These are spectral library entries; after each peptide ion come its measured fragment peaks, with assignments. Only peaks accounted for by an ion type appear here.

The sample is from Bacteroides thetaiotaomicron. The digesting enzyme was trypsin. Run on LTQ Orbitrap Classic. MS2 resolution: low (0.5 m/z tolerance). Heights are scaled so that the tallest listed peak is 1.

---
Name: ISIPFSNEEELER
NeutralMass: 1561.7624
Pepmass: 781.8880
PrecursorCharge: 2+
ions:
  296.3: 0.02  # b3-H2O
  417.3: 0.02  # y3
  546.4: 0.01  # y4
  616.6: 0.05  # y10-H2O(2+)
  625.6: 1.00  # y10(2+)
  675.4: 0.01  # y5
  682.1: 0.19  # y11(2+)
  773.0: 0.04  # precursor-H2O(2+)
  918.6: 0.02  # y7
  1005.5: 0.05  # y8
  1006.6: 0.01  # y8+i
  1152.6: 0.02  # y9
  1249.6: 0.32  # y10
  1250.7: 0.14  # y10+i
Confidence in the match: 99%

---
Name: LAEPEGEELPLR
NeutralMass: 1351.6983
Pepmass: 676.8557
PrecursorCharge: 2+
ions:
  314.2: 0.08  # b3
  385.3: 0.29  # y3
  386.4: 0.01  # y3+i
  498.4: 0.12  # y4
  520.5: 0.83  # y9(2+)
  540.3: 0.03  # b5
  584.9: 0.25  # y10(2+)
  597.3: 0.02  # b6
  627.5: 0.11  # y5
  668.0: 0.10  # precursor-H2O(2+)
  726.3: 0.04  # b7
  756.5: 0.04  # y6
  813.5: 0.12  # y7
  855.4: 0.06  # b8
  942.7: 0.03  # y8
  950.4: 0.02  # b9-H2O
  968.5: 0.21  # b9
  969.5: 0.03  # b9+i
  1039.6: 1.00  # y9
  1040.8: 0.10  # y9+i
  1168.6: 0.05  # y10
  1178.6: 0.02  # b11
Confidence in the match: 99%